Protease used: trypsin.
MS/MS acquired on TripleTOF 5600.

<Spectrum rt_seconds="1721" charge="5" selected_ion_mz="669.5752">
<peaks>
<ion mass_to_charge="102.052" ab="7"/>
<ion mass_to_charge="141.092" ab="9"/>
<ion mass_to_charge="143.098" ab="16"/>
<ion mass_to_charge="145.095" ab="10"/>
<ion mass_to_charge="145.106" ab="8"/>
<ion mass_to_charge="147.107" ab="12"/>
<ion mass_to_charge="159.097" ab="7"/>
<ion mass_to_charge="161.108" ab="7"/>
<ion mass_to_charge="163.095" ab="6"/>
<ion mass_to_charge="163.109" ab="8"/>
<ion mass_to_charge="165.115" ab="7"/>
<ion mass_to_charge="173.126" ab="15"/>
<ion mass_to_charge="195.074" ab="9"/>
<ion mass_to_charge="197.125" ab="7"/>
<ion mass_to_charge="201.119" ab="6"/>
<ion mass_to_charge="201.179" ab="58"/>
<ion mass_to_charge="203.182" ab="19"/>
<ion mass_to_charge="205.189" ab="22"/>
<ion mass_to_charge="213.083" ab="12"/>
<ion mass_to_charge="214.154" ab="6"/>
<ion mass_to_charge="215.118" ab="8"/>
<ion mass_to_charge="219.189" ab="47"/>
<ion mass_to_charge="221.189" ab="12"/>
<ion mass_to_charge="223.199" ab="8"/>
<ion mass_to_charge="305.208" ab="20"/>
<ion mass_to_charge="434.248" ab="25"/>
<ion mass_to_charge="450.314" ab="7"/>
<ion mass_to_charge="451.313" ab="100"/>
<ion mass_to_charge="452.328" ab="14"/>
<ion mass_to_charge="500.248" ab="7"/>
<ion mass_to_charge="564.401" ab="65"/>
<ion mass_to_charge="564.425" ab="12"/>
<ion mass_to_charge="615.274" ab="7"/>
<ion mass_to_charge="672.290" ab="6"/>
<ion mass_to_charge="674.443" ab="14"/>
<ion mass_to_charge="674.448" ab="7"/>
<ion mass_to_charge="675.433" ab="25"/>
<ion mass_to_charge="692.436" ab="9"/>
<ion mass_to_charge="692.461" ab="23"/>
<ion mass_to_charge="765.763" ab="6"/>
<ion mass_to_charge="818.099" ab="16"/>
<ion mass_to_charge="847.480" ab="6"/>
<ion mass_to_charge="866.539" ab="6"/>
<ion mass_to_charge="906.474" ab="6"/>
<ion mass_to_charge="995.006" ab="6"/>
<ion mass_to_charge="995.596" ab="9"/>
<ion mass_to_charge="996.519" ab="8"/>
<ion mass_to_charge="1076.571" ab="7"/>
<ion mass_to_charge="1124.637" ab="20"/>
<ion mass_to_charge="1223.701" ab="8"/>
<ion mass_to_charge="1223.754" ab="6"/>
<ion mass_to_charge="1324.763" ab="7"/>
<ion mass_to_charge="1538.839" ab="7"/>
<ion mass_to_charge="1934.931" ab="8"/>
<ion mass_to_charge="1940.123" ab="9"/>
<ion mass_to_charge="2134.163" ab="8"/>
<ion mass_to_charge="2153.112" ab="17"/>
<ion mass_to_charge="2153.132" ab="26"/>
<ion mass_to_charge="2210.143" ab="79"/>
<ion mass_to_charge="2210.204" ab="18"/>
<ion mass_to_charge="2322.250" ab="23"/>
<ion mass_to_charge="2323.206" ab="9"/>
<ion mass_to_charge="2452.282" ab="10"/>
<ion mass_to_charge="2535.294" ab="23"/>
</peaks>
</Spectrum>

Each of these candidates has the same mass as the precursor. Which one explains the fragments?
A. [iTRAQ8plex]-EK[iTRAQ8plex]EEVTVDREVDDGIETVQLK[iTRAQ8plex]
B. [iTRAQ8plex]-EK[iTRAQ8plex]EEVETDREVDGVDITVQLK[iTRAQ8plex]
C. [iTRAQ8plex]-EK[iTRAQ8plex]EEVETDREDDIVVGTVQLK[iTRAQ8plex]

Answer: A
Ion matches (b and y): 15 for A, 10 for B and 10 for C.

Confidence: 0.99
Ions assigned: {"y(1)+": 451.31, "y(2)+": 564.40, "y(3)+": 692.46, "b(1)+": 434.25, "b(2)+": 866.54, "b(3)+": 995.60, "b(4)+": 1124.64, "b(5)+": 1223.70, "b(6)+": 1324.76, "b(8)+": 1538.84, "b(13)+": 2153.11, "b(14)+": 2210.14, "b(15)+": 2323.21, "b(16)+": 2452.28, "b(16)+++": 818.10, "y(3)-H2O+": 674.45, "y(3)-NH3+": 675.43, "b(17)-H2O+": 2535.29, "int. VDRE": 500.25}